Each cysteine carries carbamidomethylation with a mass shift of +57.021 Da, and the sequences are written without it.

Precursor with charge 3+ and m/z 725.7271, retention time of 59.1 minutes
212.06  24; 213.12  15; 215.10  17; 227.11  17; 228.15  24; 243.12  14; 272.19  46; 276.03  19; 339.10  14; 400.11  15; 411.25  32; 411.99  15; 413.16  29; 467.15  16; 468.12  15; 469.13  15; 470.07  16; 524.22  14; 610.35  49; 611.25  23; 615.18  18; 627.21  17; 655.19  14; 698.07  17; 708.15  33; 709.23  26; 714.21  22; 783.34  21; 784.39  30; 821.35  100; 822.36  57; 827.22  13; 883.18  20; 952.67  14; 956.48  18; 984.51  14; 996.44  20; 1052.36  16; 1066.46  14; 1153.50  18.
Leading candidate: LLADGVQADILNMPNPLQPR
Confidence: very strong, 99%
Lower-ranked matches: none found
PTMs: none
Molecular formula: C95H159N27O29S
Calculated monoisotopic mass: 2174.1518 Da
Explained intensity: 49%
Backbone bonds with an ion: 9 of 19
Protein: Putative hydrolase YdeN (ydeN, P96671)
Organism: Bacillus subtilis
Residues the ladder does not order: A3-D4, V6-I10, N12-M13, P14-N15, P16-L17, P19-R20
Labelled peaks: b(2) (227.11), y(2) (272.19), y(3) (400.11), y(7)²⁺ (411.25), b(4) (413.16), b(5) (470.07), y(5) (610.35), y(5) iso1 (611.25), b(15)²⁺ (783.34), y(7) (821.35), y(7) iso1 (822.36), b(18)²⁺ (952.67), b(10) (996.44), y(9) (1066.46)

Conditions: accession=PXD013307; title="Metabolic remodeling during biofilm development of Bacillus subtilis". Taxon: Bacillus subtilis subsp. subtilis NCIB 3610 = ATCC 6051 = DSM 10. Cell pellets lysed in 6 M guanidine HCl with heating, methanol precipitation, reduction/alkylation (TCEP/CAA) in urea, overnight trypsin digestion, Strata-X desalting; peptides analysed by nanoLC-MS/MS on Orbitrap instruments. Sample details: strain: NCIB 3610; material: pellicle biofilm cells; time: 28 h. The protein sample was treated with trypsin for digestion. Fragmentation used: HCD. Low-resolution MS/MS; allow 0.5 m/z on fragment masses.